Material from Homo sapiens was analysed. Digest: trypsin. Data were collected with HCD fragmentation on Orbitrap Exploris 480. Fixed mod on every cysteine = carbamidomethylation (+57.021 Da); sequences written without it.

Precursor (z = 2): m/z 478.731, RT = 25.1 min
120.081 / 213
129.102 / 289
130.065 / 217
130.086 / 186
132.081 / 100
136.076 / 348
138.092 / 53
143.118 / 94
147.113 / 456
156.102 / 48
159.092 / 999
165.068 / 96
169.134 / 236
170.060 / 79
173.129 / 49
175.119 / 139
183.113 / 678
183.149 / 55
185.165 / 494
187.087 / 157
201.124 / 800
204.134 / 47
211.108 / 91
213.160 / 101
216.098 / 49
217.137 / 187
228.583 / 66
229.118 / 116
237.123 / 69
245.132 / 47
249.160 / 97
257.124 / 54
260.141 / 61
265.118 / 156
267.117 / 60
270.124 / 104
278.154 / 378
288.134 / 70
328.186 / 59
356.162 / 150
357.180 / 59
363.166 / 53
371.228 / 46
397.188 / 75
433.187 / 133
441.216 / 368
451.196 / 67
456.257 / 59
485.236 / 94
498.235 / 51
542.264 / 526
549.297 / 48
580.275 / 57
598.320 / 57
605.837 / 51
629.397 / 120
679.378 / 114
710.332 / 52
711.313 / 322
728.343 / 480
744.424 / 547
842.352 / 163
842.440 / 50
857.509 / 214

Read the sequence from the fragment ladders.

The 2+ precursor ion, m/z 478.731, has neutral mass 955.447 Da.

The y ions, taken from the C-terminus, build up from water plus a proton (19.018):
y1 147.113: +128.095 = K
y2 278.154: +131.041 = M
y3 441.216: +163.062 = Y
y4 542.264: +101.048 = T
y5 728.343: +186.079 = W
Last y -> MH+ (whole peptide): 228.11 = possibly D + L/I, or E + V, or M + P

These steps get as far as {228.11}WTYMK, leaving the gaps open.

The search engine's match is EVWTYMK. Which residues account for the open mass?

228.11 = EV (calculated 228.111)
Peptide mass: 955.447 Da (calculated).

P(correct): 99%
Fragment matches: 129.102 y1-H2O, 130.086 y1-NH3, 136.076 immonium Y, 147.113 y1, 159.092 immonium W, 201.124 a2, 211.108 b2-H2O, 229.118 b2, 237.123 int TY-CO, 260.141 y2-H2O, 265.118 int TY, 270.124 int WT-H2O, 278.154 y2, 288.134 int WT, 356.162 y5-NH3²⁺, 397.188 b3-H2O, 433.187 int WTY-H2O, 441.216 y3, 451.196 int WTY, 498.235 b4-H2O, 542.264 y4, 710.332 y5-H2O, 711.313 y5-NH3, 728.343 y5